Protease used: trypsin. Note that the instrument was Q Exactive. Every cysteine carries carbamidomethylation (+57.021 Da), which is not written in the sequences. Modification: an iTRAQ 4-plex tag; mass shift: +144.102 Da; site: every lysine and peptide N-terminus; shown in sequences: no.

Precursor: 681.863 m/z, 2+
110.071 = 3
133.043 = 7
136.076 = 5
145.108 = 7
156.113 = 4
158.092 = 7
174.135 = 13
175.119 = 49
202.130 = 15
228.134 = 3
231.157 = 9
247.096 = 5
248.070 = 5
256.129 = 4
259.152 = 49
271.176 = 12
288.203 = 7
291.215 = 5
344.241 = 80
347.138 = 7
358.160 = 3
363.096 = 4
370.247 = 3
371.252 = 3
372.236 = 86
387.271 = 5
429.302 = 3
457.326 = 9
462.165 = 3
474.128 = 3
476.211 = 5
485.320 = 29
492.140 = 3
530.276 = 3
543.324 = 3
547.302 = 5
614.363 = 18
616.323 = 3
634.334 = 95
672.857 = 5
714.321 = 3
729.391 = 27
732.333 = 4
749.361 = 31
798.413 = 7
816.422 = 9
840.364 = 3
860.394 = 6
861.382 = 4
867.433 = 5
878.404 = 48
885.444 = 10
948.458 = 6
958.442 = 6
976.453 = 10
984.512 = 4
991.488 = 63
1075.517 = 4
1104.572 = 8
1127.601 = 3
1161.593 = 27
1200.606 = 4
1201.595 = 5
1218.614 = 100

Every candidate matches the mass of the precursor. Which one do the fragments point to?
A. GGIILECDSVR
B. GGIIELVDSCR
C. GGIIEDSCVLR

C

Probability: 0.99
Assignments: y1 (175.119); y2 (288.203); y3 (387.271); y4 (547.302); y5 (634.334); y6 (749.361); y7 (878.404); y8 (991.488); y9 (1104.572); y10 (1161.593); b1 (202.130); b2 (259.152); b3 (372.236); b4 (485.320); b5 (614.363); b6 (729.391); b7 (816.422); b8 (976.453); b9 (1075.517); y1-NH3 (158.092); y2-NH3 (271.176); y3-NH3 (370.247); y4-NH3 (530.276); y5-H2O (616.323); y6-NH3 (732.333); y7-H2O (860.394); y7-NH3 (861.382); b7-H2O (798.413); b8-H2O (958.442); a1 (174.135); a2 (231.157); a3 (344.241); a4 (457.326); a8 (948.458); precursor-H2O 2+ (672.857); internal SC (248.070); internal SCV (347.138); internal IED (358.160); internal DSC (363.096); internal DSCV (462.165); internal EDSC (492.140); imm. C(cam) (133.043); intact tag (145.108)